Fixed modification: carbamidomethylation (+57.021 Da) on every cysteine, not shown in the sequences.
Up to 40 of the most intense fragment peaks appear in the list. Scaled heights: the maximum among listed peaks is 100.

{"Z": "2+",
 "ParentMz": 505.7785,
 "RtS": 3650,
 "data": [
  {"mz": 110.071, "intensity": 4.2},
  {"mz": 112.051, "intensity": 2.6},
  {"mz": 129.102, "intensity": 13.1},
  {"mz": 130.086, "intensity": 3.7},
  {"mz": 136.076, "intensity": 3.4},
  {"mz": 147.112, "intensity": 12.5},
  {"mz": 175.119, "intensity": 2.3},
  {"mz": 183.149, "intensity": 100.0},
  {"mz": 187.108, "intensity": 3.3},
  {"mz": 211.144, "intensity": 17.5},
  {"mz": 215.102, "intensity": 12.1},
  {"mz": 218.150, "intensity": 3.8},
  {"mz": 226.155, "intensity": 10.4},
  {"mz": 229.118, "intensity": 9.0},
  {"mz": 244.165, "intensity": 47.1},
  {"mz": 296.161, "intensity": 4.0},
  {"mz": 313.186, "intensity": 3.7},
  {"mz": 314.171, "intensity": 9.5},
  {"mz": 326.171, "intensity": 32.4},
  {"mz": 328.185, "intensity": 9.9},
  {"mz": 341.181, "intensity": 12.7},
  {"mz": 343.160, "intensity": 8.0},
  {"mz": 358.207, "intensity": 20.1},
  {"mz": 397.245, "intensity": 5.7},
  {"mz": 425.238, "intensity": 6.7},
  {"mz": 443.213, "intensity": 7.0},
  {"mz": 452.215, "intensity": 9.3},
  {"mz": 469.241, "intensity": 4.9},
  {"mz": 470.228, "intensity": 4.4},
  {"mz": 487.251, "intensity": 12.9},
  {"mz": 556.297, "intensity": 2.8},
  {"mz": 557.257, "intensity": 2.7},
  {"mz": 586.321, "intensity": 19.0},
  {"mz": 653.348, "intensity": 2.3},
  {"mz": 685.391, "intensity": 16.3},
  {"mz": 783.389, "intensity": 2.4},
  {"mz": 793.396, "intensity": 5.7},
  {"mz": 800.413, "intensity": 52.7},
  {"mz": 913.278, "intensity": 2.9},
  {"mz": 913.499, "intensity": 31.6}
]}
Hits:
1. PLDVVENPK: 99%
Modifications: none; Formula: C45H75N11O15; Calculated monoisotopic mass: 1009.5444 Da; Intensity explained: 91%; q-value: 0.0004; Taxon: Cupriavidus metallidurans; Specificity: one end was not made by the enzyme; Stretches of unproven order: none
Peak annotations:
129.102  y1-H2O
130.086  y1-NH3
147.112  y1
183.149  a2
187.108  internal DV-CO
211.144  b2
215.102  internal DV
226.155  y2-H2O
229.118  internal LD
244.165  y2
314.171  internal DVV
326.171  b3
328.185  internal LDV
341.181  y3-NH3
343.160  internal VEN
358.207  y3
397.245  a4
425.238  b4
443.213  internal DVVE
469.241  y4-H2O
470.228  y4-NH3
487.251  y4
586.321  y5
653.348  b6
685.391  y6
783.389  y7-NH3
800.413  y7
913.499  y8

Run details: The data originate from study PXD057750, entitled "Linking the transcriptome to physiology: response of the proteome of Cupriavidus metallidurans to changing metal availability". Taxonomy: Cupriavidus metallidurans CH34. Sample conditions: medium: Tris-buffered mineral salt medium with sodium gluconate. Digestion enzyme: trypsin. Spectra were recorded on Orbitrap Exploris 480 using HCD fragmentation.